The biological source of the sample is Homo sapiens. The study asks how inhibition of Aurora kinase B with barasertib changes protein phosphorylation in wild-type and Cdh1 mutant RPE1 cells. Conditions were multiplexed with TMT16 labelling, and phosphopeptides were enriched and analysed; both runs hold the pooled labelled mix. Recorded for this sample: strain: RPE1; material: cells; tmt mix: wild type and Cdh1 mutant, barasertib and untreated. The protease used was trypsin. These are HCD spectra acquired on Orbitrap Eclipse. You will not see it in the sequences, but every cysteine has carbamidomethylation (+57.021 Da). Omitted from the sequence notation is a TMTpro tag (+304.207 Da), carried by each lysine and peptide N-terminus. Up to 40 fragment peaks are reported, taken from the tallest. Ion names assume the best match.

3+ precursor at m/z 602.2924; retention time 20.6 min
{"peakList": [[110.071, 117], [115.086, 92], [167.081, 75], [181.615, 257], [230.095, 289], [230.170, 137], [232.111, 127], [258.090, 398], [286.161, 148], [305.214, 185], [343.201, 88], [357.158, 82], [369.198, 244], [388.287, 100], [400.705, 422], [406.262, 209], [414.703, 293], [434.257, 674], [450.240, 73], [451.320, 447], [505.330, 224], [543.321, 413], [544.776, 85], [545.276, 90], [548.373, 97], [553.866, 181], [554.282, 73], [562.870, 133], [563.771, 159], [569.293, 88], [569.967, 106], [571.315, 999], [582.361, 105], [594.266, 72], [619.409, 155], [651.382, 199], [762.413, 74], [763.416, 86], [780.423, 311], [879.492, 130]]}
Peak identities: 451.320 [y1 +K], 582.361 [y2 +M], 434.257 [b1 +E], 571.315 [b2 +H], 286.161 [b2^2], 414.703 [b4^2 +PC], 651.382 [y3-H3PO4], 780.423 [y4-H3PO4], 879.492 [y5-H3PO4], 406.262 [a1], 543.321 [a2], 230.095 [int. PC-CO], 258.090 [int. PC], 357.158 [int. PCV], 110.071 [H immonium], 305.214 [tag ion]
Matches:
* EHPCVES(ph)MK (99%)
Error: +0.4 ppm | Bond coverage: 5 of 8 | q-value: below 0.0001 | From protein: TGF-beta receptor type-2 (TGFBR2, P37173) | Protein's organism: Homo sapiens